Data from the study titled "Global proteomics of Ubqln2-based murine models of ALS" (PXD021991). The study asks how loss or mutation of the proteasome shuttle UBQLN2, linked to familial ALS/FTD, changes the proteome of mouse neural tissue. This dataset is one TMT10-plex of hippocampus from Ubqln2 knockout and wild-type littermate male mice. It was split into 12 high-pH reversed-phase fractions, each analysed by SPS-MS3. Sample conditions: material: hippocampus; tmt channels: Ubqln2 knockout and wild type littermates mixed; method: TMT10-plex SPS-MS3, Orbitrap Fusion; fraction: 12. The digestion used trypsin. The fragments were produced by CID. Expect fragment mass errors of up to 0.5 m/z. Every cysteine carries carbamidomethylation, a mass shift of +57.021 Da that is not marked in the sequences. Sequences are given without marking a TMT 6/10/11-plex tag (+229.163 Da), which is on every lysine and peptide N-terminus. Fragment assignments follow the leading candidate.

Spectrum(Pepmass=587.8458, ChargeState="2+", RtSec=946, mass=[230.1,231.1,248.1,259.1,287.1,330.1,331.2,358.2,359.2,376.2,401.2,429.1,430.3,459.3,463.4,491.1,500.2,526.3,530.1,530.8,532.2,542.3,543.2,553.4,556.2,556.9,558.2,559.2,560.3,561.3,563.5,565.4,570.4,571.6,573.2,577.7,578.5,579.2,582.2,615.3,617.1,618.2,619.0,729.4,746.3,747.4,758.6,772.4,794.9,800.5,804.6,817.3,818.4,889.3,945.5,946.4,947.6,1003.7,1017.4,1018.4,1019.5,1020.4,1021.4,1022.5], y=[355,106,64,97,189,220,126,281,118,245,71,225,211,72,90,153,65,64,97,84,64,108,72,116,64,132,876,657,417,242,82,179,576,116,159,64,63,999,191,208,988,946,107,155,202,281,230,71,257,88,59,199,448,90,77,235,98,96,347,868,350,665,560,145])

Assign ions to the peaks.
a_1: 259.1
b_1: 287.1
a_2: 330.1
b_2 or y_1-H2O: 358.2
y_1: 376.2
a_3: 401.2
b_3: 429.1
y_3-H2O: 542.3
b_4: 558.2
y_3: 560.3
p-H2O²⁺: 579.2
b_5: 615.3
y_4: 617.1
y_5: 746.3
y_6: 817.3

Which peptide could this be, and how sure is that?
GAAEGPSK
Confidence in the match: 0.99

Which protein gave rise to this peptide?
Cleavage and polyadenylation specificity factor subunit 1 (Cpsf1, Q9EPU4, Mus musculus), residues 1316 to 1323.

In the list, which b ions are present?
b1, b3, b4 and b5.

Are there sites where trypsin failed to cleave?
Zero missed sites.

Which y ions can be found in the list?
y1, y3, y4, y5 and y6.